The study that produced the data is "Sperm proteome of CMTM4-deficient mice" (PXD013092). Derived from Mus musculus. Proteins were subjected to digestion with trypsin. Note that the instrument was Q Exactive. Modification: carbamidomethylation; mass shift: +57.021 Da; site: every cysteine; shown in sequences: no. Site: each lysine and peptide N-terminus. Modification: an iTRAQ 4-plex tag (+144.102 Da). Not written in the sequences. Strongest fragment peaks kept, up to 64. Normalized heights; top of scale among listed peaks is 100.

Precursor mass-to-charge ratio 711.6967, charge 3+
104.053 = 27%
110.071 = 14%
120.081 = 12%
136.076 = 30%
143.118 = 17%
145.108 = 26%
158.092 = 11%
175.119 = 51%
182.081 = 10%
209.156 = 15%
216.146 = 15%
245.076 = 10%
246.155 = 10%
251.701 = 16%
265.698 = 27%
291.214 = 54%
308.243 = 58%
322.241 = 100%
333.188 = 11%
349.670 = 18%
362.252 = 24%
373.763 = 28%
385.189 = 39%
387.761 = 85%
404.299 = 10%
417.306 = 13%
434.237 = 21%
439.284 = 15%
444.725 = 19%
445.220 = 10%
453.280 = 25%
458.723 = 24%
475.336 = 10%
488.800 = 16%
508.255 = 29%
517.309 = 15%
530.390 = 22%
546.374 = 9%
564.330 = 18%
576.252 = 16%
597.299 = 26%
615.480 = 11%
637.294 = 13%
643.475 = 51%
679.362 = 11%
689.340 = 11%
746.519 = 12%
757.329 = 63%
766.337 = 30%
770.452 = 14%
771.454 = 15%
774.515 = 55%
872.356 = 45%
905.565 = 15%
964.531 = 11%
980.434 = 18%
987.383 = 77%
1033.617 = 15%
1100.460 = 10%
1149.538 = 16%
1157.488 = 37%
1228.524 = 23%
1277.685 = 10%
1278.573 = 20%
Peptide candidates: {"KLLMMAGIDDCYTSAR": "99%"}
Mods: only the fixed ones
Calculated monoisotopic mass: 2132.0672 Da
Error: +0.5 ppm
Intensity explained: 58%
Backbone bonds with an ion: 15 of 15
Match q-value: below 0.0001
Order not fixed by the main ion series: none
Assignments: 175.12 [y1], 246.16 [y2], 333.19 [y3], 434.24 [y4], 597.30 [y5], 757.33 [y6], 872.36 [y7], 987.38 [y8], 1100.46 [y9], 1157.49 [y10], 1228.52 [y11], 417.31 [b1], 209.16 [b1++], 530.39 [b2], 265.70 [b2++], 643.48 [b3], 322.24 [b3++], 774.52 [b4], 387.76 [b4++], 453.28 [b5++], 488.80 [b6++], 1033.62 [b7], 517.31 [b7++], 158.09 [y1-NH3], 615.48 [a3], 746.52 [a4], 104.05 [immonium M], 136.08 [immonium Y], 145.11 [cleaved tag]